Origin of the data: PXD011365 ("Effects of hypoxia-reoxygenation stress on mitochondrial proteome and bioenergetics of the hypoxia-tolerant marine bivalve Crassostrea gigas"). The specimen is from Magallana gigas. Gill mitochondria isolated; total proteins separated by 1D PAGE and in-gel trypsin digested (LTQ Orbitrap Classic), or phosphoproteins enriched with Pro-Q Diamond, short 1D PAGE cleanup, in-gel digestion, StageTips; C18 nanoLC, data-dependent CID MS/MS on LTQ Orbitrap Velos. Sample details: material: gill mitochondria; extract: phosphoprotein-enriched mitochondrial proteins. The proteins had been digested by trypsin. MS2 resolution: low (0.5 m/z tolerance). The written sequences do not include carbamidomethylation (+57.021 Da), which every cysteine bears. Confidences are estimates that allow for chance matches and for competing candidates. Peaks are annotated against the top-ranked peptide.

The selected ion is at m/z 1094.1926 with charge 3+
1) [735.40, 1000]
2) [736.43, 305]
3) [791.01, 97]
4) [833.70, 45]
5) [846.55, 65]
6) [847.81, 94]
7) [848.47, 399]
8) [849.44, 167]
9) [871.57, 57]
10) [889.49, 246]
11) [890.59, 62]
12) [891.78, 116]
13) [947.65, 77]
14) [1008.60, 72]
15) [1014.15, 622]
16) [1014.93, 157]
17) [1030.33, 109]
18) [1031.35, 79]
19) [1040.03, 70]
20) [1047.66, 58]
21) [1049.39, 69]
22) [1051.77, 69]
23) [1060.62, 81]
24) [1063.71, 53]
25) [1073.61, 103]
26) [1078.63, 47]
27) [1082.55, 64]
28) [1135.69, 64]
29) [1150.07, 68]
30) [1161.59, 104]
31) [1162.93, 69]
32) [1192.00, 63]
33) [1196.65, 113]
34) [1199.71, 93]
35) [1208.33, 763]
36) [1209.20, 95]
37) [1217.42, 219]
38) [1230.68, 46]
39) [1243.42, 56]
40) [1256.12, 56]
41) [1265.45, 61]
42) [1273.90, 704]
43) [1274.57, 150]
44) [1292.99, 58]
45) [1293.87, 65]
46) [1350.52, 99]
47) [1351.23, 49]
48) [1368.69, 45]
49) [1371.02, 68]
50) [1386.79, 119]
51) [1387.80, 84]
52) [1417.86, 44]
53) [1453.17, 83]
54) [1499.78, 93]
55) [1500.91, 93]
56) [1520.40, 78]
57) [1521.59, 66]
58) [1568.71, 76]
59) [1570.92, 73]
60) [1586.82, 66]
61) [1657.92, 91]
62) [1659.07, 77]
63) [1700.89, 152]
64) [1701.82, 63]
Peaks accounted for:
735.40  y6
848.47  y7 +I
1135.69  y10 +STV
791.01  y14^2
847.81  y15^2 +N
891.78  y16^2 +S
1196.65  y22^2
889.49  b8
1386.79  b13
1499.78  b14 +I
1586.82  b15 +S
1700.89  b16 +N
1030.33  b19^2 +PNF
1217.42  b23^2
1273.90  b24^2 +I
1453.17  b27^2 +PNF
871.57  b8-18
1368.69  b13-18
1208.33  b23-18^2
1073.61  b20^2 or a10
736.43  y6 13C
849.44  y7 13C
1387.80  b13 13C
1500.91  b14 13C
1701.82  b16 13C
Best match: VPTFDISEPDDGIISNPNFSSTVIPNFDSR, 90%
Mods: none
Theoretical neutral mass: 3279.5572 Da
Error: -0.4 ppm
Matched intensity: 61%
Observed mass: 3279.556 Da
Stretches of unproven order: V1-E8, P9-I13, P17-F19, S21-V23, P25-F27, D28-R30